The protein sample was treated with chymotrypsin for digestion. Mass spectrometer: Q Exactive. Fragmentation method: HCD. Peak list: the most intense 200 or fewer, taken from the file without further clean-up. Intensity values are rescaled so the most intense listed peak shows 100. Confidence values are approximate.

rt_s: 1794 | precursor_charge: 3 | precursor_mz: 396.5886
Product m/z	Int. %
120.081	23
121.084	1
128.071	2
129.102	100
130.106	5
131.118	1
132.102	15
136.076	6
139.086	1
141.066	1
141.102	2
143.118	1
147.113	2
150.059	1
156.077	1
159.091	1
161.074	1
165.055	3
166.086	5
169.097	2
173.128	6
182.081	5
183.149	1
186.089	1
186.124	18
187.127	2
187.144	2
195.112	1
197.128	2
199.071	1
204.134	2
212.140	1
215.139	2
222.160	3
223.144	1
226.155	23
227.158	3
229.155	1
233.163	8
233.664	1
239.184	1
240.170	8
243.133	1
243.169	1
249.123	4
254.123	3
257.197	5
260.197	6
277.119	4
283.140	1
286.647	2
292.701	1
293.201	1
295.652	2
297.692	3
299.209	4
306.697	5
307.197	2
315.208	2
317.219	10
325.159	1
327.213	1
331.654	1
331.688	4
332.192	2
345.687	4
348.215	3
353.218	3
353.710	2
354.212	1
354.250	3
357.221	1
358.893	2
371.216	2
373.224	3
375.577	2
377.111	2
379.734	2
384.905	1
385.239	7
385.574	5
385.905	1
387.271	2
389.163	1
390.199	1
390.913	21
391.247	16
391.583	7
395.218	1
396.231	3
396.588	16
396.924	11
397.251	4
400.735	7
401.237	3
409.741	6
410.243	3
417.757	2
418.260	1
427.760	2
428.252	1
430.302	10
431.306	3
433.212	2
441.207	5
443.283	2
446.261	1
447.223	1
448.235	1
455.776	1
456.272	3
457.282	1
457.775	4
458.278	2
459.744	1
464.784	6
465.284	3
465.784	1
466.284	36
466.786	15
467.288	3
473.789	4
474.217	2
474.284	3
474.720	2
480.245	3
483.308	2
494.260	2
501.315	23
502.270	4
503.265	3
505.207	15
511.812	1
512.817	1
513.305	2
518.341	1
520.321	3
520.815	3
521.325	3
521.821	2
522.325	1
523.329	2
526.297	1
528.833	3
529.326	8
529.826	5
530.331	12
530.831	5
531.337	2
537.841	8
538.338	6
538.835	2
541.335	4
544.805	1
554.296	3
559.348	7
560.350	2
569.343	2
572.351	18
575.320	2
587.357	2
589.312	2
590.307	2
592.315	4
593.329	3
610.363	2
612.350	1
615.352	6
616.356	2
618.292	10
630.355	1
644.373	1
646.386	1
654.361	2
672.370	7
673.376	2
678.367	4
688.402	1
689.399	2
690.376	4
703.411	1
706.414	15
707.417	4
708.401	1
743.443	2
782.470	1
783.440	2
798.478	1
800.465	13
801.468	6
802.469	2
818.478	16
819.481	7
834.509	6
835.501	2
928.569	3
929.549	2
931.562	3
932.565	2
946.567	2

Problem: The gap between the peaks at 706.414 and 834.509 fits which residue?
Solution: Gap of 128.095 observed, consistent with residue mass 128.095 for lysine (K).

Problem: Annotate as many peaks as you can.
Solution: 132.10 is y1 | 260.20 is y2 | 317.22 is y3 | 430.30 is y4 | 559.35 is y5 | 706.41 is y6 | 353.71 is y6++ | 834.51 is y7 | 417.76 is y7++ | 931.56 is y8 | 466.28 is y8++ | 530.33 is y9++ | 257.20 is b2 | 129.10 is b2++ | 354.25 is b3 | 315.21 is b5++ | 379.73 is b6++ | 928.57 is b8 | 464.78 is b8++ | 528.83 is b9++ | 243.17 is y2-NH3 | 299.21 is y3-H2O | 541.34 is y5-H2O | 688.40 is y6-H2O | 457.28 is y8-H2O++ | 457.78 is y8-NH3++ | 239.18 is b2-H2O | 240.17 is b2-NH3 | 233.16 is b4-NH3++ | 306.70 is b5-NH3++ | 371.22 is b6-NH3++ | 427.76 is b7-NH3++ | 455.78 is b8-H2O++ | 456.27 is b8-NH3++ | 520.32 is b9-NH3++ | 390.91 is parent-NH3+++ | 396.59 is parent+++ | 186.12 is GK internal | 215.14 is EL-CO internal | 226.16 is KP internal | 243.13 is EL internal | 249.12 is FE-CO internal | 277.12 is FE internal | 373.22 is PKF internal | 390.20 is FEL internal | 428.25 is ELGK internal | 447.22 is FELG internal | 615.35 is PKFEL internal | 672.37 is PKFELG internal | 120.08 is F immonium | 121.08 is F immonium isotope | 187.13 is GK internal isotope | 227.16 is KP internal isotope | 233.66 is b4-NH3++ isotope | 307.20 is b5-NH3++ isotope | 354.21 is y6++ isotope | 391.25 is parent-NH3+++ isotope | 391.58 is parent-NH3+++ 2nd isotope | 396.92 is parent+++ isotope | 418.26 is y7++ isotope | 431.31 is y4 isotope | 458.28 is y8-NH3++ isotope | 465.28 is b8++ isotope | 465.78 is b8++ 2nd isotope | 466.79 is y8++ isotope | 467.29 is y8++ 2nd isotope | 530.83 is y9++ isotope | 531.34 is y9++ 2nd isotope | 560.35 is y5 isotope | 616.36 is PKFEL internal isotope | 673.38 is PKFELG internal isotope | 707.42 is y6 isotope | 932.57 is y8 isotope

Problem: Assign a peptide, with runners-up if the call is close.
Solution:
1) KKPKFELGKL (99%)
Probably mixed in: KM(ox)GGDIANRVL (3+, m/z 397.22): 387.27 is y3 | 501.32 is y4 | 505.21 is b5 | 572.35 is y5 | 618.29 is b6 | 800.47 is y7